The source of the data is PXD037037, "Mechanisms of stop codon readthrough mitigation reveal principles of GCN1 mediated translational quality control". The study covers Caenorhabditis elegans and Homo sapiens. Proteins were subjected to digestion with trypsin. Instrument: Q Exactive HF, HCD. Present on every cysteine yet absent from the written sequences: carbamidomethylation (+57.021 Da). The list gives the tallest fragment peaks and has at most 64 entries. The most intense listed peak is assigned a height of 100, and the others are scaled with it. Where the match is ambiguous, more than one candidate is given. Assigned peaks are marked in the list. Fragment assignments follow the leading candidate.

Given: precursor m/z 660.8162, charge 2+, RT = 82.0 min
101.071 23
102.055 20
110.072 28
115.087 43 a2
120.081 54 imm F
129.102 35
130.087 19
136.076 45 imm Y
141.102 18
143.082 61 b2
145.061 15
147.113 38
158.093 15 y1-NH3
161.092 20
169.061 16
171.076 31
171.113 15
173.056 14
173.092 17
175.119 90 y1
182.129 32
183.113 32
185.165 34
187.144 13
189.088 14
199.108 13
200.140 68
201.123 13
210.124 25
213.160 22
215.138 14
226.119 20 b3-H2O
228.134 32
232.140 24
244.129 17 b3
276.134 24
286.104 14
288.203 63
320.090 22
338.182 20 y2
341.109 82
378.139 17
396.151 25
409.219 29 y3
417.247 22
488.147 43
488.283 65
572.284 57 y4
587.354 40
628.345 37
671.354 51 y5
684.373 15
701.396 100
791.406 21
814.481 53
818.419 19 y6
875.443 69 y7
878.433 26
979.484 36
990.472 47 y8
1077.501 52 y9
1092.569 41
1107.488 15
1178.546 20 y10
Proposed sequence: AATSDGFVYAYR
Reliability: 0.99
Modified residues: none
Elemental formula: C60H85N15O19
Share of listed intensity explained: 33%
Protein match: Autophagy-related protein 18 (atg-18, O16466)
Observed mass: 1319.618 Da
Cleavage: one end was not made by the enzyme
Residues the ladder does not order: none